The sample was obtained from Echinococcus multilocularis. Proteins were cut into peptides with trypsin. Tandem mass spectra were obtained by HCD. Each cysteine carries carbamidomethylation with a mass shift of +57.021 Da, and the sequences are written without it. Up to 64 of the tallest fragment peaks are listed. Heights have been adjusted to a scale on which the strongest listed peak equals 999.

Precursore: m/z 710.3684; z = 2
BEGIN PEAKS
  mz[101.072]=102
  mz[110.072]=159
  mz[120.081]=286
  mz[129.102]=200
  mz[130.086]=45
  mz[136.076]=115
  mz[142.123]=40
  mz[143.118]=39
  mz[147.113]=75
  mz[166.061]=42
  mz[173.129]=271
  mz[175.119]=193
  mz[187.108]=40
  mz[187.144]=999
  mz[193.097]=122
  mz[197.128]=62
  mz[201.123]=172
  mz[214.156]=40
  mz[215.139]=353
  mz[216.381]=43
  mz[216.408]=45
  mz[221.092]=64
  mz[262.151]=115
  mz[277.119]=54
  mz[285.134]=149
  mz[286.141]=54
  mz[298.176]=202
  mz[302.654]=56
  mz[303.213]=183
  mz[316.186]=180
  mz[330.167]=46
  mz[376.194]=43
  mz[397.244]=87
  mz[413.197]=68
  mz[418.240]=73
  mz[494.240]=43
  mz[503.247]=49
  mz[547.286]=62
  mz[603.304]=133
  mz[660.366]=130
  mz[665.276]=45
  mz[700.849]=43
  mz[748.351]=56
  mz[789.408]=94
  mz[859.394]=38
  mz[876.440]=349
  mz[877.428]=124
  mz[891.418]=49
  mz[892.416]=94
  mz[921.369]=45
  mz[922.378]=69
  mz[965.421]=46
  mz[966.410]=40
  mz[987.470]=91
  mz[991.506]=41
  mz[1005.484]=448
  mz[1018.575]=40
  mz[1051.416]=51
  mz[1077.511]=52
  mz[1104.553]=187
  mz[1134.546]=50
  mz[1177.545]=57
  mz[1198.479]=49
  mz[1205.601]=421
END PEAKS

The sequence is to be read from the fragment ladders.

Precursor m/z = 710.3684, charge = 2+, neutral mass = 1418.722 Da.

y series, read from the C-terminus, beginning at water plus a proton (19.018):
y1 147.113: +128.095 = K
y2 303.213: +156.100 = R
y3 418.240: +115.027 = D
y4 547.286: +129.046 = E
y5 660.366: +113.080 = L/I
y6 789.408: +129.042 = E
y7 876.440: +87.032 = S
y8 1005.484: +129.044 = E
y9 1104.553: +99.069 = V
y10 1205.601: +101.048 = T
Subtracting the last y ion from MH+: 214.13 = tentatively L/I + T, order unknown

Start at 1.007 (a proton) and follow the b series from the N-terminus:
b2 215.139: +214.132 = tentatively L/I + T, order unknown
b3 316.186: +101.047 = T

Partial sequence: [gap 214.132]TVESELEDRK. I and L are not distinguished.

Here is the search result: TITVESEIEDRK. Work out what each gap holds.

- TI: calculated 214.132, observed 214.132
Its calculated mass is 1418.725 Da, and the precursor gives 1418.722.

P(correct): 99%
Peak assignments: 147.113 = y(1)+, 303.213 = y(2)+, 418.240 = y(3)+, 547.286 = y(4)+, 660.366 = y(5)+, 789.408 = y(6)+, 876.440 = y(7)+, 1005.484 = y(8)+, 503.247 = y(8)++, 1104.553 = y(9)+, 1205.601 = y(10)+, 603.304 = y(10)++, 215.139 = b(2)+, 316.186 = b(3)+, 129.102 = y(1)-H2O+, 130.086 = y(1)-NH3+, 987.470 = y(8)-H2O+, 494.240 = y(8)-H2O++, 197.128 = b(2)-H2O+, 298.176 = b(3)-H2O+, 397.244 = b(4)-H2O+, 187.144 = a(2)+, 173.129 = int. TV-CO, 201.123 = int. TV, 330.167 = int. TVE